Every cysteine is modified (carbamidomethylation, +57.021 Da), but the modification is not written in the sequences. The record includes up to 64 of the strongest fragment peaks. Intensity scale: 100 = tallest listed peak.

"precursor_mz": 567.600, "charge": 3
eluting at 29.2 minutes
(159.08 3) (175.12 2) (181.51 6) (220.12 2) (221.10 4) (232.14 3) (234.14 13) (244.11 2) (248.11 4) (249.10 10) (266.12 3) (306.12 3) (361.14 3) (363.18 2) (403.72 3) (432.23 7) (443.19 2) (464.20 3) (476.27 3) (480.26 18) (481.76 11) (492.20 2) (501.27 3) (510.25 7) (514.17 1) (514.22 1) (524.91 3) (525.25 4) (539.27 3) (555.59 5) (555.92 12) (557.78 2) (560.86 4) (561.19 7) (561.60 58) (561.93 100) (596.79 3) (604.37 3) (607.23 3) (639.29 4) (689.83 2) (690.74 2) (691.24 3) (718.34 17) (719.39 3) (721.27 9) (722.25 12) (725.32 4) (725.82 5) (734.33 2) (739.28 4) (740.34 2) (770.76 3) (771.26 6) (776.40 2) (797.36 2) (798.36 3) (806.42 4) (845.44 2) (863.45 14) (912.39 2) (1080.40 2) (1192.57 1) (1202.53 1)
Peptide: QHGWDDVGSDKIESK
Match probability: 99%
Mods: none | Molecular formula: C72H109N21O27 | Theoretical neutral mass: 1699.7802 Da | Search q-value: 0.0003 | Protein match: Arf-GAP domain-containing protein (CHLRE_17g715350v5, A0A2K3CPX5) | Protein positions: 93-107 | Residues whose order the peaks leave open: I12-E13, S14-K15
Fragment assignments:
(159.08 3) [?] (175.12 2) [?] (181.51 6) [?] (220.12 2) [?] (221.10 4) [?] (232.14 3) [?] (234.14 13) [y2] (244.11 2) [internal-GW] (248.11 4) [b2-H2O] (249.10 10) [b2-NH3] (266.12 3) [b2] (306.12 3) [b3-NH3] (361.14 3) [b6-H2O 2+] (363.18 2) [?] (403.72 3) [y7 2+] (432.23 7) [y8 2+] (443.19 2) [?] (464.20 3) [?] (476.27 3) [y4] (480.26 18) [?] (481.76 11) [y9 2+] (492.20 2) [b4-NH3] (501.27 3) [?] (510.25 7) [?] (514.17 1) [?] (514.22 1) [?] (524.91 3) [y14 3+] (525.25 4) [y14 3+ iso1] (539.27 3) [y10 2+] (555.59 5) [?] (555.92 12) [?] (557.78 2) [?] (560.86 4) [?] (561.19 7) [?] (561.60 58) [precursor-H2O 3+] (561.93 100) [precursor-NH3 3+] (596.79 3) [y11 2+] (604.37 3) [y5] (607.23 3) [b5-NH3] (639.29 4) [?] (689.83 2) [y12 2+] (690.74 2) [?] (691.24 3) [?] (718.34 17) [y13 2+] (719.39 3) [y6] (721.27 9) [b6-H2O] (722.25 12) [b6-NH3] (725.32 4) [b13-H2O 2+] (725.82 5) [b13-NH3 2+] (734.33 2) [b13 2+] (739.28 4) [b6] (740.34 2) [?] (770.76 3) [?] (771.26 6) [?] (776.40 2) [?] (797.36 2) [?] (798.36 3) [?] (806.42 4) [y7] (845.44 2) [y8-H2O] (863.45 14) [y8] (912.39 2) [?] (1080.40 2) [b10-NH3] (1192.57 1) [y11] (1202.53 1) [?]

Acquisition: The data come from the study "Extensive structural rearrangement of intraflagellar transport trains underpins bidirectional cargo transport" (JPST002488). The sample analysed here came from Chlamydomonas reinhardtii. The sample: strain: CC-4422 (dhc1b-3, mt+); genotype: dhc1b-3 temperature-sensitive dynein-2 heavy chain mutant; material: cilia; treatment: 34 °C for 10 hours, in situ DSSO cross-linking; medium: Tris-acetate-phosphate (TAP); extract: DSSO cross-linked peptides, size exclusion chromatography fraction; fraction: SEC B12. The proteins had been digested by trypsin. Spectra were acquired on Orbitrap Eclipse.